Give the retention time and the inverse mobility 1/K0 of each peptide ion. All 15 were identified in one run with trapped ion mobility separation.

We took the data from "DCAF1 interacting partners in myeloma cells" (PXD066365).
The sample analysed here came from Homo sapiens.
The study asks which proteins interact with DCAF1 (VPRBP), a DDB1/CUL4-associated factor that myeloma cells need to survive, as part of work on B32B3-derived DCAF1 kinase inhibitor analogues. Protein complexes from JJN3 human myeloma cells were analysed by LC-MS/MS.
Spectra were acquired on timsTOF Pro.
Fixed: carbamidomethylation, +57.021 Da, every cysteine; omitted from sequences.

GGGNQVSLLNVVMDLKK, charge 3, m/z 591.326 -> 1/K0 0.846, RT 96.5 min
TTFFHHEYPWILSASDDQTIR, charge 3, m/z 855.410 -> 1/K0 0.987, RT 90.7 min
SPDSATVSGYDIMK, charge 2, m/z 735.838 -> 1/K0 0.996, RT 65.6 min
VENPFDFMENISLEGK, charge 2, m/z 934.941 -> 1/K0 1.123, RT 108.8 min
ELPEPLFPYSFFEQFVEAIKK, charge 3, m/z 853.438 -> 1/K0 1.001, RT 118.8 min
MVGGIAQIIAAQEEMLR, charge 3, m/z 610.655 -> 1/K0 0.875, RT 107.9 min
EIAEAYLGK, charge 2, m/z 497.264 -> 1/K0 0.809, RT 53.1 min
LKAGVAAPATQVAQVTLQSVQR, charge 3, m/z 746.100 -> 1/K0 0.926, RT 80.3 min
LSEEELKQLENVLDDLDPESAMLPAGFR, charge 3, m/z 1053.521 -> 1/K0 1.052, RT 115.8 min
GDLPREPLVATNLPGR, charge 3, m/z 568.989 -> 1/K0 0.830, RT 70.5 min
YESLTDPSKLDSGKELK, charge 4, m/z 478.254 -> 1/K0 0.805, RT 56.0 min
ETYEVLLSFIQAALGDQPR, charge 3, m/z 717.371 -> 1/K0 0.956, RT 118.9 min
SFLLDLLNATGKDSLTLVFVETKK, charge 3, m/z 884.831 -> 1/K0 1.122, RT 113.8 min
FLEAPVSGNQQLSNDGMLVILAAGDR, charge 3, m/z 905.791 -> 1/K0 1.094, RT 106.5 min
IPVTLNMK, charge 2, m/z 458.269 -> 1/K0 0.796, RT 59.3 min